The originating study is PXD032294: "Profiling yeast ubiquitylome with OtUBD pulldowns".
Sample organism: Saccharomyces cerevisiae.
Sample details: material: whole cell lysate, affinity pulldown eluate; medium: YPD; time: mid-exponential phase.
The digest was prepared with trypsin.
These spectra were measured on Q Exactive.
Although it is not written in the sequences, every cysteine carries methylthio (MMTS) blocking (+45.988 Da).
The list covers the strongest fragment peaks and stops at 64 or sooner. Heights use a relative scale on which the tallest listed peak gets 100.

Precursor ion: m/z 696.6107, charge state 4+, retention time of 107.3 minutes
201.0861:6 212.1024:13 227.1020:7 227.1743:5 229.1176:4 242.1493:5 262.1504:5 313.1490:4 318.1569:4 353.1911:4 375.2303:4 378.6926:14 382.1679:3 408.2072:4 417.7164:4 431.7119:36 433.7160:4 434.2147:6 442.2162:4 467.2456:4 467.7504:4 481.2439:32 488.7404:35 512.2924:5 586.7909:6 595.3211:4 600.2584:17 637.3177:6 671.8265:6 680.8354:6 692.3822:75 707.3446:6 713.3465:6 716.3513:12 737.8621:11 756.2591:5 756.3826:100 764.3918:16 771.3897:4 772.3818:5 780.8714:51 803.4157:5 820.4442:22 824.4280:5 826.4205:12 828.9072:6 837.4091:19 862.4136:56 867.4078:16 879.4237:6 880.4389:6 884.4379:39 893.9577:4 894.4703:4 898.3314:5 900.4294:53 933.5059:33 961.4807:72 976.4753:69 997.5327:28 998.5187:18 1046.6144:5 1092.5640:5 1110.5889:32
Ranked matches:
1. HNRPEVEVPNTSAELLLQPM(+15.99)HISR (99%)
Modified residues: oxidation on M20 | Theoretical neutral mass: 2782.4184 Da | Error: -1.7 ppm | Share of listed intensity explained: 69% | Bonds covered: 15 of 23 | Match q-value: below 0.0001 | Protein match: Actin-related protein 2/3 complex subunit 4 (ARC19, P33204) | Residues: 33-56 | Organism: Saccharomyces cerevisiae | Order not fixed by the main ion series: H1-R3, P4-E7, P9-N10, P19-M20, S23-R24
Peak identities:
m/z 201.0861: int(AE)
m/z 212.1024: int(PN)
m/z 227.1020: int(PE)
m/z 227.1743: int(LL)
m/z 229.1176: int(EV)
m/z 242.1493: int(LQ)
m/z 262.1504: y2+
m/z 313.1490: int(PNT)
m/z 375.2303: y3+
m/z 378.6926: y6++
m/z 408.2072: b3+
m/z 431.7119: b7++
m/z 433.7160: y7-H2O++
m/z 434.2147: y7-NH3++
m/z 481.2439: b8++
m/z 512.2924: y4+
m/z 586.7909: b10++
m/z 600.2584: int(PNTSAE)
m/z 637.3177: b11++
m/z 671.8265: b12-H2O++
m/z 680.8354: b12++
m/z 692.3822: y6-CH4SO+
m/z 707.3446: b13-H2O++
m/z 716.3513: b13++
m/z 756.3826: y6+
m/z 780.8714: b14++
m/z 820.4442: y7-CH4SO+
m/z 828.9072: b15-NH3++
m/z 837.4091: b15++
m/z 862.4136: b7+
m/z 867.4078: y7-NH3+
m/z 884.4379: y7+
m/z 893.9577: b16++
m/z 961.4807: b8+
m/z 997.5327: y8+
m/z 1046.6144: y9-CH4SO+
m/z 1110.5889: y9+